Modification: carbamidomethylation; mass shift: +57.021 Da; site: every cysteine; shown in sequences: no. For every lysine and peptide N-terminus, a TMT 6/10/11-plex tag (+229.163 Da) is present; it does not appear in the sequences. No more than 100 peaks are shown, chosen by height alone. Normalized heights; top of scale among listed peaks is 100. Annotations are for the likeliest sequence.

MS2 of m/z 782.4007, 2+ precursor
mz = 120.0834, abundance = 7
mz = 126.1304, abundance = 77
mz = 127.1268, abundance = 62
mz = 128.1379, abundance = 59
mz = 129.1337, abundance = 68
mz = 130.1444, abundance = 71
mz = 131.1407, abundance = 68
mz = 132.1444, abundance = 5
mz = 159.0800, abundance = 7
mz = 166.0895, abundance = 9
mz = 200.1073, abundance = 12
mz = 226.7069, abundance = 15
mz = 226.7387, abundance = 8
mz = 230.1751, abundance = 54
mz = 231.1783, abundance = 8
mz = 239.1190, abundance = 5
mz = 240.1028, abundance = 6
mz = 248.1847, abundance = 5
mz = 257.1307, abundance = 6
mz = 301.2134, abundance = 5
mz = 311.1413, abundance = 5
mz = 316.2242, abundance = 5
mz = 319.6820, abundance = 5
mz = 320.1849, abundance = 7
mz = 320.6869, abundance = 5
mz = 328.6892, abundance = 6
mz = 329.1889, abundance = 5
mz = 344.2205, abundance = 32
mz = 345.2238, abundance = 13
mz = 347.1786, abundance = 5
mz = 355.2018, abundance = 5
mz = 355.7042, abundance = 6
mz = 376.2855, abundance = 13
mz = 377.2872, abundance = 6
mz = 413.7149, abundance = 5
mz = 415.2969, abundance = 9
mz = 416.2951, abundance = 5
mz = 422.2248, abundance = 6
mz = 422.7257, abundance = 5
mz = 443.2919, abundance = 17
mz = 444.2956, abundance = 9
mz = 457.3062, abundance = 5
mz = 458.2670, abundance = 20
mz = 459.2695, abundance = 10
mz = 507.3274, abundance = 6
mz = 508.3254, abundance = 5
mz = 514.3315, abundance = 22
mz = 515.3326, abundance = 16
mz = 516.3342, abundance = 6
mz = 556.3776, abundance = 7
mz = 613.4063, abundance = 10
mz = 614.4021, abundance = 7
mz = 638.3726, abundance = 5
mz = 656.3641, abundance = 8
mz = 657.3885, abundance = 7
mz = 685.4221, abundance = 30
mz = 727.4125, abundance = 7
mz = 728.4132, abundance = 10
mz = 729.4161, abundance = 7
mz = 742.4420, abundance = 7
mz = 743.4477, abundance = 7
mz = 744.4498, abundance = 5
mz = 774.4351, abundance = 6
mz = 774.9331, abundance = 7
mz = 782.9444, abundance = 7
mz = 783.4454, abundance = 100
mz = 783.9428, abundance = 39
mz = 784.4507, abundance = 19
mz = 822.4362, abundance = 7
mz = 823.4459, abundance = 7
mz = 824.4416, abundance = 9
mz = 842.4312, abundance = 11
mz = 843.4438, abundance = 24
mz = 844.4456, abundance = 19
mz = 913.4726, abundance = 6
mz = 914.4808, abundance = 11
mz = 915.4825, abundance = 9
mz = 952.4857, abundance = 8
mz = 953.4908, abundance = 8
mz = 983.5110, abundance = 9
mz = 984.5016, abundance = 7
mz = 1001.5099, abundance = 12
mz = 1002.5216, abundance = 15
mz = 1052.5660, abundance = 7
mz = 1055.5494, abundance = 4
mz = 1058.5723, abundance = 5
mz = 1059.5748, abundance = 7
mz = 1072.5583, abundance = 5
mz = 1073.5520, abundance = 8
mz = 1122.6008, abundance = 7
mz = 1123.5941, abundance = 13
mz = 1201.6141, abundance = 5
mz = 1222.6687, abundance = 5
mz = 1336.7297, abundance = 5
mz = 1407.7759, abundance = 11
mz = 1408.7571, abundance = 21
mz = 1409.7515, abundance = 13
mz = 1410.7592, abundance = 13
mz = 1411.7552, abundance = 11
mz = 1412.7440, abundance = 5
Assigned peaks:
- 166.0895: y1
- 344.2205: b1
- 458.2670: b2
- 656.3641: b4
- 727.4125: b5
- 842.4312: b6
- 913.4726: b7
- 347.1786: y3-H2O
- 638.3726: b4-H2O
- 824.4416: b6-H2O
- 983.5110: b8-NH3
- 316.2242: a1
- 120.0834: Imm-F
- 230.1751: intact tag
- 126.1304: reporter
- 127.1268: reporter
- 128.1379: reporter
- 129.1337: reporter
- 130.1444: reporter
- 131.1407: reporter
- 132.1444: reporter M+1
- 231.1783: intact tag M+1
- 345.2238: b1 M+1
- 459.2695: b2 M+1
- 984.5016: b8-NH3 M+1
Leading candidate: NNPTADASAQQAF
Match confidence: 0.99
Not ruled out: none
PTMs: only the fixed ones
Elemental formula: C63[13C]4H103N18[15N]O24
Monoisotopic mass: 1562.7528 Da
Error: +21.8 ppm
Bonds covered: 7 of 12
Neutral mass: 1562.787 Da

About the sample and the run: The sample was sourced from Arabidopsis thaliana. The sample: material: whole seedlings. The proteins underwent trypsin digestion. Instrument: Q Exactive, HCD.